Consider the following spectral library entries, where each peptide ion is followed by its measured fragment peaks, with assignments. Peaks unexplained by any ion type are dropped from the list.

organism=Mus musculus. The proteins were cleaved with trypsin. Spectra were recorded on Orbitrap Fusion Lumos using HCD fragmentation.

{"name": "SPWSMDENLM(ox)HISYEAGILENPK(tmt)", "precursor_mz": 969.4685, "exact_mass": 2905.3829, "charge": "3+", "mzs": [136.076, 157.097, 159.092, 185.092, 223.156, 230.170, 237.168, 243.134, 251.150, 256.145, 284.140, 353.161, 371.172, 376.276, 440.193, 458.204, 473.329, 569.361, 570.345, 587.372, 698.403, 704.271, 716.414, 829.498, 910.372, 942.581, 999.602, 1070.639, 1199.682, 1362.745, 1449.776], "intensities": [3, 20, 35, 11, 3, 17, 3, 3, 3, 6, 8, 4, 11, 24, 6, 6, 100, 3, 4, 28, 6, 3, 27, 28, 3, 4, 12, 9, 4, 4, 9], "ann": ["immonium Y", "a2", "immonium W", "b2", "int(HI-28)", "intact tag", "y2^2+", "int(LE)", "int(HI)", "int(PW-28)", "int(PW)", "b3-18", "b3", "y1", "b4-18", "b4", "y2", "y3-18", "y3-17", "y3", "y4-18", "b6", "y4", "y5", "b15-17^2+", "y6", "y7", "y8", "y9", "y10", "y11"]}
Match confidence: 95%

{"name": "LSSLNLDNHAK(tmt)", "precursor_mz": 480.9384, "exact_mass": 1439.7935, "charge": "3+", "mzs": [173.128, 183.113, 200.139, 201.123, 228.134, 230.170, 252.109, 270.145, 292.690, 315.167, 341.198, 343.161, 349.711, 376.276, 398.712, 407.225, 447.313, 455.254, 463.767, 512.275, 520.788, 577.330, 584.372, 620.846, 664.362, 681.388, 698.415, 796.415, 813.441, 926.525, 1040.567], "intensities": [41, 14, 12, 18, 16, 19, 6, 16, 21, 8, 6, 5, 9, 55, 7, 9, 100, 5, 10, 12, 11, 4, 34, 5, 9, 7, 24, 7, 32, 9, 6], "ann": ["a2", "b2-18", "int(LN-28)", "b2", "int(LN)", "intact tag", "int(NH)", "b3-18", "y3^2+", "int(SLN)", "y4-17^2+", "int(NLD)", "y4^2+", "y1", "y5-17^2+", "y5^2+", "y2", "y6-17^2+", "y6^2+", "y7-17^2+", "y7^2+", "y8^2+", "y3", "y9^2+", "y10^2+", "y4-17", "y4", "y5-17", "y5", "y6", "y7"]}
Match confidence: 99%

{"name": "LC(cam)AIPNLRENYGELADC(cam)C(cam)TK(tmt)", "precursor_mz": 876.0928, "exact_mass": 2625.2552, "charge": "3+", "mzs": [133.043, 204.080, 212.103, 230.170, 232.075, 246.127, 274.122, 345.159, 376.276, 477.324, 637.354, 797.385, 912.411, 983.449, 1076.511, 1085.016, 1096.534, 1282.598], "intensities": [10, 10, 11, 38, 17, 14, 81, 100, 43, 45, 39, 53, 49, 34, 18, 45, 14, 11], "ann": ["immonium C(cam)", "int(C(cam)A-28)", "int(PN)", "intact tag", "int(C(cam)A)", "a2", "b2", "b3", "y1", "y2", "y3", "y4", "y5", "y6", "y16-17^2+", "y16^2+", "y7", "y9"]}
Match confidence: 99%